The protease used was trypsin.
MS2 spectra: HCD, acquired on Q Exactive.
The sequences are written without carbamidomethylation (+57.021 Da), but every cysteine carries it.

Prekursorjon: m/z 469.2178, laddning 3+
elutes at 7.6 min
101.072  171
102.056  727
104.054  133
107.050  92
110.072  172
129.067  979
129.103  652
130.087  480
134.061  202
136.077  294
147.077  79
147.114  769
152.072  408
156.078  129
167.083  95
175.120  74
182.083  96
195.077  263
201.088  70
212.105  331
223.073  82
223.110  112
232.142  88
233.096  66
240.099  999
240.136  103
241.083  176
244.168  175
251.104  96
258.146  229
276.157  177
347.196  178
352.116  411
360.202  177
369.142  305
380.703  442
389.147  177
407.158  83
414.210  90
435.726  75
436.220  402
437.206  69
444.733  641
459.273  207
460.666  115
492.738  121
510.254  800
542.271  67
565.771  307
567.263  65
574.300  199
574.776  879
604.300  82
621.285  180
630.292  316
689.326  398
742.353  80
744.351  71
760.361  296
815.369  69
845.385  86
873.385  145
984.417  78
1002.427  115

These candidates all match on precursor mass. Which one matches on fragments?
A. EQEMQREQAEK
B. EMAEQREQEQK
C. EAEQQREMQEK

Choose A, EQEMQREQAEK.

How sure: 0.99
Fragment annotation: 240.099: b2-H2O; 574.776: y9++; 510.254: y8++; 147.114: y1; 102.056: a1; 129.103: y1-H2O; 444.733: y7++; 130.087: y1-NH3; 380.703: y6++; 436.220: y7-NH3++; 630.292: y10-NH3++; 565.771: y9-H2O++; 369.142: b3-H2O; 258.146: y2-H2O; 347.196: y3; 276.157: y2; 241.083: b2-NH3; 101.072: Imm-Q; 104.054: Imm-M; 414.210: int(QRE); 604.300: y5; 435.726: y7-H2O++; 201.088: int(AE); 542.271: int(QREQ)